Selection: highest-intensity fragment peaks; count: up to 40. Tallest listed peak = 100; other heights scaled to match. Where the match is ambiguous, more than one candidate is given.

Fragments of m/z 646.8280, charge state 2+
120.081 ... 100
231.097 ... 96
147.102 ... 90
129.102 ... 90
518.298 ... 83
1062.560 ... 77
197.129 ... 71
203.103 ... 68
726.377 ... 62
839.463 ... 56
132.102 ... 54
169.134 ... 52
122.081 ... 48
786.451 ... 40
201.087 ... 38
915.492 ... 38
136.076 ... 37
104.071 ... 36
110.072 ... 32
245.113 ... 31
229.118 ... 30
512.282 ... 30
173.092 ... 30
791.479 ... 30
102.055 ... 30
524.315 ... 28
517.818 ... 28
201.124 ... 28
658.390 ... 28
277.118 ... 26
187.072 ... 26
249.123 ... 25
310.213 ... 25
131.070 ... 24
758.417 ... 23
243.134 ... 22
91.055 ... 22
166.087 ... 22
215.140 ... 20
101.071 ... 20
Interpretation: TEFEQQERLL
Posterior probability: 99%
Modifications: none
Intensity explained: 32%
Source protein: Protein Spindly (SPDL1, Q96EA4)
Location: 311-320
Taxon: Homo sapiens
Order not fixed by the main ion series: T1-E2, Q6-L9
Ion assignments:
120.081 → imm F
231.097 → b2
1062.560 → y8
203.103 → a2
132.102 → y1
786.451 → y6
915.492 → y7
102.055 → imm E
658.390 → y5
101.071 → imm Q

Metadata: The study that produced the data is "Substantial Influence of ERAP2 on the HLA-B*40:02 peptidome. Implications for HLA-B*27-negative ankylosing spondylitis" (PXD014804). This sample is of Homo sapiens origin. The study asks how the aminopeptidase ERAP2 shapes the peptide repertoire presented by HLA-B*40:02, an MHC class I allele linked to ankylosing spondylitis. HLA-B*40:02-bound peptides from wild-type and CRISPR ERAP2-knockout C1R-B*40:02 transfectant cells were compared by label-free quantitative LC-MS/MS, with three independent preparations per cell line. The sample: strain: HMy2.C1R transfected with HLA-B*40:02; material: B lymphoblastoid cells; extract: HLA class I-bound peptides (W6/32 immunoaffinity, acid elution). Digestion enzyme: none used. Recorded with HCD fragmentation (instrument: Q Exactive).